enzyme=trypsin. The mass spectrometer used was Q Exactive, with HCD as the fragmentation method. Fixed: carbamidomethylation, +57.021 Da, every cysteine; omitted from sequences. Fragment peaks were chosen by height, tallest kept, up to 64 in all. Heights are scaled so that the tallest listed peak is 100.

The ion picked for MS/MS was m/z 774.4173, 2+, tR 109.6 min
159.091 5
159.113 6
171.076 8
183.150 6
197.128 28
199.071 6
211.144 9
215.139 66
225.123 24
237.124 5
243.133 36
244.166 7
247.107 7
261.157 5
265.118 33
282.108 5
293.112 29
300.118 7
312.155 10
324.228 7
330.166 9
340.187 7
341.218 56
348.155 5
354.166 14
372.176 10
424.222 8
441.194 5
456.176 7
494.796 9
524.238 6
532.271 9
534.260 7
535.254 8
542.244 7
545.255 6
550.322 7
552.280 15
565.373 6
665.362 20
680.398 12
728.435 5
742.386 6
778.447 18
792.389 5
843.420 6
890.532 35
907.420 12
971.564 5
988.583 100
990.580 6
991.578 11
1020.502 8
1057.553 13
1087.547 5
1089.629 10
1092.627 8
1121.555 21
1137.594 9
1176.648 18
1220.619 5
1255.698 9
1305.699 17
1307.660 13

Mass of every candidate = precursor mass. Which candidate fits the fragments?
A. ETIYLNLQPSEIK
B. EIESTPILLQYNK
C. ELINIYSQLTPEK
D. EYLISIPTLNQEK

Best fit: B

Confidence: 99%
Matched peaks:
mz,ion
261.157,y2
424.222,y3
552.280,y4
665.362,y5
778.447,y6
988.583,y8
494.796,y8++
1089.629,y9
1176.648,y10
1305.699,y11
243.133,b2
372.176,b3
535.254,y4-NH3
971.564,y8-NH3
225.123,b2-H2O
354.166,b3-H2O
441.194,b4-H2O
542.244,b5-H2O
215.139,a2
183.150,int(PI-CO)
211.144,int(PI)
312.155,int(IES-H2O)
324.228,int(PIL)
330.166,int(IES)
565.373,int(PILLQ)
728.435,int(PILLQY)
Looks chimeric with: YEYTTPLPEIPPK, charge 2, m/z 774.40; its peaks: y2 244.166, b2 293.112, y3 341.218, b3 456.176, y6 680.398, y8 890.532, y9 991.578, y10 1092.627, y11 1255.698